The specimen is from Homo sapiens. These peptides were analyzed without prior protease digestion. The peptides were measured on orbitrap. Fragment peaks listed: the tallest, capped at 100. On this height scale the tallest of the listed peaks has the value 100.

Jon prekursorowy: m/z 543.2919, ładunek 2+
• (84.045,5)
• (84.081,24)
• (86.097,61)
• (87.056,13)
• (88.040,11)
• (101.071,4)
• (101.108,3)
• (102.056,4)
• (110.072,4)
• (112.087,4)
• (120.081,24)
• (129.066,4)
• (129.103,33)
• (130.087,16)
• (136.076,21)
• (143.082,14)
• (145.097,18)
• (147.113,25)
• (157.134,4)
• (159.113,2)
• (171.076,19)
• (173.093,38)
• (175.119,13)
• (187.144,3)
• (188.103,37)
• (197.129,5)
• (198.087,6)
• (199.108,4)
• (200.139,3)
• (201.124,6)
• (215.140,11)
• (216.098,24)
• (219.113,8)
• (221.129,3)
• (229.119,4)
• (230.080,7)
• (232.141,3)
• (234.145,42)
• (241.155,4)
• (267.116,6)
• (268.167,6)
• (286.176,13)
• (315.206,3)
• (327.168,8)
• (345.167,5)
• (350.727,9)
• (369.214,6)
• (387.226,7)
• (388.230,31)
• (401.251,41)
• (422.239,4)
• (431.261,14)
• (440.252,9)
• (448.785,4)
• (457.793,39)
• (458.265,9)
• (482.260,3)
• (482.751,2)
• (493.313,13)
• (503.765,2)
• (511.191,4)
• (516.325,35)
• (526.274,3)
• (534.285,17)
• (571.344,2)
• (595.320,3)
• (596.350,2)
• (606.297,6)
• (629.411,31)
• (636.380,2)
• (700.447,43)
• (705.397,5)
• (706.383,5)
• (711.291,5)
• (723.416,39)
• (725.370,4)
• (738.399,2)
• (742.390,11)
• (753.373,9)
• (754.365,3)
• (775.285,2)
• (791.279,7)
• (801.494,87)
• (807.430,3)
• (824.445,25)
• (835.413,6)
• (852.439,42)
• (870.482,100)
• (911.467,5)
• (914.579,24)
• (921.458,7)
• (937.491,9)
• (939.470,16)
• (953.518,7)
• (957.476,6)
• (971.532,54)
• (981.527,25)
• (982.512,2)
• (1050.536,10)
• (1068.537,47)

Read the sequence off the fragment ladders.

The precursor sits at m/z 543.2919 with charge 2+, so the neutral mass is 1084.569 Da.

y ladder, starting at 19.018 for water plus a proton, read from the C-terminus:
y1 147.113: +128.095 = K
y2 234.145: +87.032 = S
y? 636.380: +402.235 = a gap of unknown composition
y? 723.416: +87.036 = S
y? 870.482: +147.066 = F
y? 971.532: +101.050 = T
Delta mass, final y ion to intact peptide (MH+): 114.04 = N

b ions: N-terminus first, starting mass one proton (1.007):
b2 216.098: +215.091 = perhaps N + T, or Q + S (order unknown)
b? 606.297: +390.199 = a gap of unknown composition
b? 753.373: +147.076 = F
b? 852.439: +99.066 = V
b? 939.470: +87.031 = S
From the last b ion to the whole peptide (MH+ - H2O): 128.10 = K

b 606.297 plus y 636.380 differs from the neutral mass plus two protons by 156.09 = R

The peptide matched here is NTFSRFVSK; its mass is calculated as 1084.567 Da.

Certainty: 99%
Peak assignments:
84.081: Imm-K-NH3
87.056: a1
101.108: Imm-K
112.087: Imm-R-NH3
120.081: Imm-F
129.103: y1-H2O
130.087: y1-NH3
147.113: y1
188.103: a2
198.087: b2-H2O
216.098: b2
234.145: y2
315.206: y3-H2O
534.285: precursor-H2O 2+
606.297: b5
636.380: y5
706.383: y6-NH3
723.416: y6
725.370: a6
753.373: b6
824.445: a7
835.413: b7-NH3
852.439: b7
870.482: y7
921.458: b8-H2O
939.470: b8
953.518: y8-H2O
971.532: y8